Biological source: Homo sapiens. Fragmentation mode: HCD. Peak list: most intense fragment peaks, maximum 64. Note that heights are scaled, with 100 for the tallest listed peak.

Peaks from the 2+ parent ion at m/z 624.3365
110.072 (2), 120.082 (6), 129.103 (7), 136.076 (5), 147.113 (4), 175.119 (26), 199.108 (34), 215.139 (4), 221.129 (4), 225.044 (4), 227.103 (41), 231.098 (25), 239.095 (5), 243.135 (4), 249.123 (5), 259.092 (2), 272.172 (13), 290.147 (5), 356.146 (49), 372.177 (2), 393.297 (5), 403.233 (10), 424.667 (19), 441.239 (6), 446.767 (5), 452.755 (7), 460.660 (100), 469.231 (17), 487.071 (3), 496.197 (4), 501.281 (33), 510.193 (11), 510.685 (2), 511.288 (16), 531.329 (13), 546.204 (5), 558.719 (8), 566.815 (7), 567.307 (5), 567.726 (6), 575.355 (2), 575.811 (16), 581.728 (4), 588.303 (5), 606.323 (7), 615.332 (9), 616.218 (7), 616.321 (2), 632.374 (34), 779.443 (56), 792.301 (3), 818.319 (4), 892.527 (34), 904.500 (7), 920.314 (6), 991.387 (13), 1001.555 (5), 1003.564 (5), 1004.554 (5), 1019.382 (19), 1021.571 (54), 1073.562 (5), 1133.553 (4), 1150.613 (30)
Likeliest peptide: PEELFTKLDR
Reliability: firm
Theoretical neutral mass: 1246.6558 Da
Cleavages seen: 9 of 9
Species: Homo sapiens
Interpreted peaks: 120.082 (immonium F); 175.119 (y1); 199.108 (a2); 215.139 (internal-EL-28); 221.129 (internal-FT-28); 227.103 (b2); 231.098 (internal-EE-28); 243.135 (internal-EL); 249.123 (internal-FT); 259.092 (internal-EE); 290.147 (y2); 356.146 (b3); 372.177 (internal-EEL); 403.233 (y3); 441.239 (a4); 446.767 (y7^2); 469.231 (b4); 511.288 (y8^2); 531.329 (y4); 575.811 (y9^2); 615.332 (p-18^2); 632.374 (y5); 779.443 (y6); 892.527 (y7); 1003.564 (y8-18); 1021.571 (y8); 1073.562 (b9); 1150.613 (y9)